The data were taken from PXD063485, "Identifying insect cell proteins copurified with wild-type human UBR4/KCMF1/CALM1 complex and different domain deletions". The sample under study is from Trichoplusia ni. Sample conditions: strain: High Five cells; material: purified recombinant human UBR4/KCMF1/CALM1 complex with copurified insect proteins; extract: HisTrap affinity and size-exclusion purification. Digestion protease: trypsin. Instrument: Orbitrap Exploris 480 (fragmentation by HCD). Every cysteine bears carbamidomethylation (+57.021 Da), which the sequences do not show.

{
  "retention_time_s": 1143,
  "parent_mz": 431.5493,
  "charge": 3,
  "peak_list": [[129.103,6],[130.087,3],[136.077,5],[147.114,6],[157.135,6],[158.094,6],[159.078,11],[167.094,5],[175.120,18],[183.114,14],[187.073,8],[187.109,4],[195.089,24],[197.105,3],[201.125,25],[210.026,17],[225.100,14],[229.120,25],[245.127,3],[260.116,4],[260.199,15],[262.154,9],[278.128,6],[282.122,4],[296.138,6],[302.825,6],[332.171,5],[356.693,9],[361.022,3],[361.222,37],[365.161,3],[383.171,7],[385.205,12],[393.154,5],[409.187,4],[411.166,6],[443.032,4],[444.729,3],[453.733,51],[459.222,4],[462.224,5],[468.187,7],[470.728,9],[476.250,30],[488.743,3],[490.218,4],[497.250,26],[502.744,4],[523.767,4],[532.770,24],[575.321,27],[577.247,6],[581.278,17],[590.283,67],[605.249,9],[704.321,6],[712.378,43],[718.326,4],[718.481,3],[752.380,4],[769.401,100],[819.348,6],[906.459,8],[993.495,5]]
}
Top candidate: LDASHGHVDVSR 0.99
Chemical formula: C53H85N19O19
Mass error: -0.6 ppm
Cleavages seen: 11 of 11
Source protein: Protein 4.1 homolog isoform X1 (LOC113494423, A0A7E5VJS5)
Position in protein: 787-798
Species: Trichoplusia ni
Measured neutral mass: 1291.626 Da
Residues whose order the peaks leave open: none
Assigned peaks:
mz,ion
175.120,y(1)
262.154,y(2)
361.222,y(3)
476.250,y(4)
575.321,y(5)
712.378,y(6)
356.693,y(6)++
769.401,y(7)
385.205,y(7)++
906.459,y(8)
453.733,y(8)++
993.495,y(9)
497.250,y(9)++
532.770,y(10)++
590.283,y(11)++
229.120,b(2)
581.278,b(6)
718.326,b(7)
158.094,y(1)-NH3
245.127,y(2)-NH3
459.222,y(4)-NH3
752.380,y(7)-NH3
444.729,y(8)-H2O++
523.767,y(10)-H2O++
201.125,a(2)
159.078,internal-AS
167.094,internal-HG-CO
187.073,internal-DA
187.109,internal-VS
195.089,internal-HG
197.105,internal-SH-CO
225.100,internal-SH
278.128,internal-ASH-H2O
282.122,internal-SHG
296.138,internal-ASH
409.187,internal-GHVD
411.166,internal-DASH